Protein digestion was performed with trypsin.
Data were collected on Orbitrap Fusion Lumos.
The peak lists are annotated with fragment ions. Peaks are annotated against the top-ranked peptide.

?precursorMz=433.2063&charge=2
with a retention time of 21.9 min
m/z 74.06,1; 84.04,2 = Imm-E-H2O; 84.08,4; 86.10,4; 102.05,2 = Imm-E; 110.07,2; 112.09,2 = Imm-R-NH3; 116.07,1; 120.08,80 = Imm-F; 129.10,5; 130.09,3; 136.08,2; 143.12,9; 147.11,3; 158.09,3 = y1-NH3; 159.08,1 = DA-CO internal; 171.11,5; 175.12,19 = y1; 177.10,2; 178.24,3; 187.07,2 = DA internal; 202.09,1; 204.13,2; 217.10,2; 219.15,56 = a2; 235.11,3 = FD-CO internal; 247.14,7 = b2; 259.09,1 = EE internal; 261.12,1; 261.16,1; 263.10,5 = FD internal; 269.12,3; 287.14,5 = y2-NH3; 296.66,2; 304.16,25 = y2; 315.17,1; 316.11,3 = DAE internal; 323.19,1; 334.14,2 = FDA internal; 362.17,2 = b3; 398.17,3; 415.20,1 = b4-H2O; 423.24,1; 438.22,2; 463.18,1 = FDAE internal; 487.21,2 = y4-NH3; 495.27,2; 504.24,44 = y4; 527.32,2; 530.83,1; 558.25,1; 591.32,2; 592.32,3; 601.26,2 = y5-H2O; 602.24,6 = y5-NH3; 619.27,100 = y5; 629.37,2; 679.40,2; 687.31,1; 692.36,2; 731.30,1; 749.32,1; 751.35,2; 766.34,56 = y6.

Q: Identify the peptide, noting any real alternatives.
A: {"VFDAEER": 0.99}

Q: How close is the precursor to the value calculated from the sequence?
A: Calculation gives m/z 433.2061, hence an error of +0.3 ppm.